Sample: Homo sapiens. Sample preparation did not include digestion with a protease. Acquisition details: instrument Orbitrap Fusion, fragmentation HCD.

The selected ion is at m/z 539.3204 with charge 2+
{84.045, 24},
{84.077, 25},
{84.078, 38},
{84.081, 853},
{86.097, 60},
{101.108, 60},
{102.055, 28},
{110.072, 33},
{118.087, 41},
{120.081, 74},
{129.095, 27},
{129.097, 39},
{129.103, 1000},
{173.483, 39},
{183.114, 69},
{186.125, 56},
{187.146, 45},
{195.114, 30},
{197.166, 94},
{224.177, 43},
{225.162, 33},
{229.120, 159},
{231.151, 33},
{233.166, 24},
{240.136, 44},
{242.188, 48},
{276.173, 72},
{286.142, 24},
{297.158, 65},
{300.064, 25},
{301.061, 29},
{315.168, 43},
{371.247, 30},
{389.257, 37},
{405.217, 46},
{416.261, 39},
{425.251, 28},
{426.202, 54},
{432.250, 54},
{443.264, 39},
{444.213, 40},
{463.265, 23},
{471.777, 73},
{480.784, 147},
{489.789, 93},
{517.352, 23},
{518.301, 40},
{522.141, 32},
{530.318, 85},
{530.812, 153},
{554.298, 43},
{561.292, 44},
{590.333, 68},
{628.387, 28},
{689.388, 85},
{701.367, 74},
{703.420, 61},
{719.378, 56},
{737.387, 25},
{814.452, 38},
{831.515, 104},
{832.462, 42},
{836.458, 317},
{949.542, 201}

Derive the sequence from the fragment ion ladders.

Precursor m/z = 539.3204, charge = 2+, neutral mass = 1076.626 Da.

From the C-terminus, the y series, with water plus one proton (19.018) as its origin:
y1 118.087: +99.069 = V
y 432.250: +314.163 = a gap, perhaps K + W
y 561.292: +129.042 = E
y 689.388: +128.096 = K
y 836.458: +147.070 = F
y 949.542: +113.084 = L/I
Taking the last y ion from MH+ leaves 128.09 = K

Beginning at a proton (1.007), read the b ions from the N-terminus:
b2 242.188: +241.181 = a gap, perhaps K + L/I
b3 389.257: +147.069 = F
b4 517.352: +128.095 = K
b 703.420: +186.068 = a gap, perhaps W, or A + D, or E + G
b 831.515: +128.095 = K
Step from the last b ion to MH+ less water: 228.11 = a gap, perhaps D + L/I, or E + V, or M + P

Between the cleavages of b 703.420 and y 432.250, by the precursor mass: 57.03 = G
Between the cleavages of b 831.515 and y 118.087, by the precursor mass: 129.04 = E

Peptide match KLFKEGKEV; calc. mass 1076.623 Da. Telling L from I takes more than these masses.

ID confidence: almost certain
Matched peaks:
84.05 imm. E-H2O
84.08 imm. K-NH3
86.10 imm. L/I
101.11 a1
102.06 imm. E
118.09 y1
120.08 imm. F
224.18 b2-H2O
225.16 b2-NH3
229.12 y2-H2O
242.19 b2
297.16 int KEG-H2O
315.17 int KEG
371.25 b3-H2O
389.26 b3
405.22 int FKE
416.26 b7^2
432.25 y4
443.26 int KEGK
444.21 int EGKE
471.78 b8-H2O^2
480.78 b8^2
517.35 b4
518.30 int LFKE
530.32 prec-H2O^2
530.81 prec-NH3^2
561.29 y5
628.39 b5-H2O
689.39 y6
703.42 b6
831.52 b7
836.46 y7
949.54 y8